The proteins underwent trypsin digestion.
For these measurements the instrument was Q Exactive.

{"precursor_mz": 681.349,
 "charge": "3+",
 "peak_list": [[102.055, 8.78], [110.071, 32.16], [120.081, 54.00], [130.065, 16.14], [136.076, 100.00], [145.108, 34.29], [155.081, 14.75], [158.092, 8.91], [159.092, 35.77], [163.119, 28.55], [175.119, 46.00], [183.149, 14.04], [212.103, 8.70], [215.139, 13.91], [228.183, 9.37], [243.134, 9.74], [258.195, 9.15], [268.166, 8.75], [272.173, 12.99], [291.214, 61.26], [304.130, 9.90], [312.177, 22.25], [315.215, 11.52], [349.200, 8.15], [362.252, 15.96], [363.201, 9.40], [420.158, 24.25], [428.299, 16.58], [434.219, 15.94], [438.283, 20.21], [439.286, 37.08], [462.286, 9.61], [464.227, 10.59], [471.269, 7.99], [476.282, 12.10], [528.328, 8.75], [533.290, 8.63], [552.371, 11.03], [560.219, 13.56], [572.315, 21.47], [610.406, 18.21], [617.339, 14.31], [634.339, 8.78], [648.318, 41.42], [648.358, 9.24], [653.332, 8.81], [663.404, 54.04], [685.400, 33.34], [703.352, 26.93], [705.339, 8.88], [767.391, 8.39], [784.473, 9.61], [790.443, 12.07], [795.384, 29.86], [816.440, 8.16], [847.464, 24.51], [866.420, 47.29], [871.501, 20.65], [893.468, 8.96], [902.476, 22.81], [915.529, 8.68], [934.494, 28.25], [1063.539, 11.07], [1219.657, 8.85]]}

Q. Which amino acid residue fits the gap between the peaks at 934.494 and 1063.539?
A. The observed gap, 129.045, agrees with the residue mass of glutamate (E), 129.043.

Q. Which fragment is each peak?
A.
120.081,F immonium
866.420,b7
175.119,y1
648.318,b5
145.108,intact tag
795.384,b6
934.494,y10
847.464,y9
434.219,b3
476.282,y4
790.443,y8
1063.539,y11
363.201,y3
158.092,y1-17
102.055,E immonium
533.290,b4
767.391,a6

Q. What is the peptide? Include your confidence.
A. {"[+144.1021]-TGMVDFALESGGGSILSTR": "99%"}

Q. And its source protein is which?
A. SUN domain-containing protein 1 (Sun1, Q9D666), residues 740 to 758.

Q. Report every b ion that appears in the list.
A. b3, b4, b5, b6 and b7.